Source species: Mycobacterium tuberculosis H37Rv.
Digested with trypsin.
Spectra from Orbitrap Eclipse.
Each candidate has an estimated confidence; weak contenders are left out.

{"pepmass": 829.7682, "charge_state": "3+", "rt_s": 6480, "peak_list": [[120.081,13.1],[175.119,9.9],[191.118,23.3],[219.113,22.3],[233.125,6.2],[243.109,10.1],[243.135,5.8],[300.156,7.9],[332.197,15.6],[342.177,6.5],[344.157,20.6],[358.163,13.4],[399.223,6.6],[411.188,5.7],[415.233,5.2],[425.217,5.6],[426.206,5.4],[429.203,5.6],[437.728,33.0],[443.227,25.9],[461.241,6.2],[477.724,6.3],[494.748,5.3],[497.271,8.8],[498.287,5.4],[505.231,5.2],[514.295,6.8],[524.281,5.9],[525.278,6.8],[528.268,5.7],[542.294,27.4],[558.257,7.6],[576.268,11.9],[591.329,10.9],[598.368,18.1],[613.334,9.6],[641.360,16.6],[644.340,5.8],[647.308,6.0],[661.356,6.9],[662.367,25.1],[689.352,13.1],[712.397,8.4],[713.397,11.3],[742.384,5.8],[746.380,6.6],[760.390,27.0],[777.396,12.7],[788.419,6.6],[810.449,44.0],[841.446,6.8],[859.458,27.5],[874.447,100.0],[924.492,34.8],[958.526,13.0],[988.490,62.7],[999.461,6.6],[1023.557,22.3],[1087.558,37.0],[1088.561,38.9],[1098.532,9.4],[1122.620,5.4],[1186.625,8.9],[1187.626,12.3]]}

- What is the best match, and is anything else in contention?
  AFLEDLAVVTGGQVVNPDAGM[Oxidation]VLR, very strong, 99%

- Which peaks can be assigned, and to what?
  y1 at 175.119; y5 at 591.329; y6 at 662.367; y7 at 777.396; y8 at 874.447; y8 2+ at 437.728; y9 at 988.490; y9 2+ at 494.748; y10 at 1087.558; y11 at 1186.625; b2 at 219.113; b3 at 332.197; b4 at 461.241; b5 at 576.268; b6 at 689.352; b7 at 760.390; b8 at 859.458; b9 at 958.526; y6-CH4SO at 598.368; y7-CH4SO at 713.397; y8-CH4SO at 810.449; y9-CH4SO at 924.492; y10-CH4SO at 1023.557; b4-H2O at 443.227; b5-H2O at 558.257; b7-H2O at 742.384; b8-H2O at 841.446; a2 at 191.118; a6 at 661.356; int GGQ at 243.109; int LE at 243.135; int DLA at 300.156; int GGQV at 342.177; int TGGQ at 344.157; int LED at 358.163; int DLAV at 399.223; int FLED at 505.231; imm(F) at 120.081; y10 M+1 at 1088.561; y11 M+1 at 1187.626

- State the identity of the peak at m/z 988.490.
  The peak at m/z 988.490 is y9: the last 9 residues (NPDAGMVLR), charge 1+.

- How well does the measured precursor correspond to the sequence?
  By calculation the m/z is 829.7686, which means an error of -0.5 ppm.

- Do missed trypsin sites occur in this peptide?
  There are none.

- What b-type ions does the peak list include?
  b2, b3, b4, b5, b6, b7, b8 and b9.